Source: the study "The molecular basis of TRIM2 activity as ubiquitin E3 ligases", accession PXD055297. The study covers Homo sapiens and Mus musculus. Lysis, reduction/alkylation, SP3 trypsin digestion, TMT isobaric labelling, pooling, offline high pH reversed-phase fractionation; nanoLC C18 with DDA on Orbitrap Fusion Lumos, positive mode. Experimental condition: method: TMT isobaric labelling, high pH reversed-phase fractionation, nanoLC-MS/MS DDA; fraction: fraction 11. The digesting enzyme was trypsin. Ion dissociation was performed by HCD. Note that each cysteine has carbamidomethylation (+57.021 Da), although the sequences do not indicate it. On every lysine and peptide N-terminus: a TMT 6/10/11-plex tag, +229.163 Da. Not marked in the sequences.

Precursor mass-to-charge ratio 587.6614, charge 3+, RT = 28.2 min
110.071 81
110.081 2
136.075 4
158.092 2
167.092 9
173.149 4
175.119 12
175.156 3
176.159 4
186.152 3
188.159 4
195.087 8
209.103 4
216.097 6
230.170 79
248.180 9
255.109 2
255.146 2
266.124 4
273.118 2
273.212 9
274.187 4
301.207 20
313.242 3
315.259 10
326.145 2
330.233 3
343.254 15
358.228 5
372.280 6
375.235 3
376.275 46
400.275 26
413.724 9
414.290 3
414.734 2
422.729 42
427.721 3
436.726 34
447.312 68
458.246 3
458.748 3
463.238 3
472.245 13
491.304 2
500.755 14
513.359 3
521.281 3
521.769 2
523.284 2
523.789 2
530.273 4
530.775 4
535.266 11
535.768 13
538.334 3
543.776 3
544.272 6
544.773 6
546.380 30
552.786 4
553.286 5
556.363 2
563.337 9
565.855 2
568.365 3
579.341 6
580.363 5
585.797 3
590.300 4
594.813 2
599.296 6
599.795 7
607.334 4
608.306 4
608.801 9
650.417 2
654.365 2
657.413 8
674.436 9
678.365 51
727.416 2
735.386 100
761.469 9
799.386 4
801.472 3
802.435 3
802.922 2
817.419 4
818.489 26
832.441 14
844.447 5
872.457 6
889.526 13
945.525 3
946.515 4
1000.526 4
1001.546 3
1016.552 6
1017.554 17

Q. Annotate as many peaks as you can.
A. 376.28 y1; 447.31 y2; 546.38 y3; 674.44 y4; 761.47 y5; 818.49 y6; 889.53 y7; 301.21 b1; 400.28 b2; 563.34 b3; 678.37 b4; 735.39 b5; 436.73 b6++; 472.25 b7++; 500.76 b8++; 544.27 b9++; 608.31 b10++; 657.41 y4-NH3; 801.47 y6-NH3; 427.72 b6-H2O++; 463.24 b7-H2O++; 535.27 b9-H2O++; 599.30 b10-H2O++; 273.21 a1; 372.28 a2; 167.09 int. GH-CO; 195.09 int. GH; 209.10 int. HA; 216.10 int. SQ; 255.11 int. GSQ-H2O; 266.12 int. GHA; 273.12 int. GSQ; 110.07 imm(H); 136.08 imm(Y); 230.17 intact tag; 535.77 b9-H2O++ isotope; 544.77 b9++ isotope; 599.80 b10-H2O++ isotope

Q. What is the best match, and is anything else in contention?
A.
1. AVYDGHAGSQVAK [0.99]

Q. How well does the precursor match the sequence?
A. By calculation the m/z is 587.6614, which means an error of +0.1 ppm.